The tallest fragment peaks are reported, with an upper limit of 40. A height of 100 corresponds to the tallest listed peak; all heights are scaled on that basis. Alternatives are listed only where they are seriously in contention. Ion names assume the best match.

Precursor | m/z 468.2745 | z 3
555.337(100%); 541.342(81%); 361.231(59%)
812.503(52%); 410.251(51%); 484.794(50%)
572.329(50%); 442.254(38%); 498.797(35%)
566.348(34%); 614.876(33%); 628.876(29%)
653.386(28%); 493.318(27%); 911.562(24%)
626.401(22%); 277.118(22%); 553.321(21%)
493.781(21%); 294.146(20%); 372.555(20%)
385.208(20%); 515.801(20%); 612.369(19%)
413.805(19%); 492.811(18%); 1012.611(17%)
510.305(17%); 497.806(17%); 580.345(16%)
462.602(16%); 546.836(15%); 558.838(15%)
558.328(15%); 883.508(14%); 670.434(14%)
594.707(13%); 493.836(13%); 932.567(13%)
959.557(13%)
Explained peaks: 294.15 y2, 553.32 y9++, 653.39 y11++, 385.21 b4, 612.37 b6, 883.51 b8, 442.25 b8++, 498.80 b9++, 555.34 b10++, 628.88 b11++, 277.12 y2-NH3, 462.60 parent-NH3+++
Leading candidate: PTVSVKRDLLFQ (0.99)
Calculated mass: 1401.7980 Da | Cleavages seen: 8 of 11 | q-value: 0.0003 | From protein: Phenylalanine--tRNA ligase beta subunit (Farsb, Q9WUA2) | Residues: 2-13

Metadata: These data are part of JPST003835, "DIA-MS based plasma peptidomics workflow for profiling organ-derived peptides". The sample was taken from Mus musculus. Endogenous peptide extraction from mouse plasma (6 µL equivalent) and organs (400 µg equivalent); timsTOF HT LC-MS with DDA and DIA acquisition; some liver DDA runs compare precursor charge ranges 1-5 and 2-5. Sample conditions: material: kidney; extract: endogenous peptide extract. The samples were not digested with a protease. The instrument used was timsTOF HT.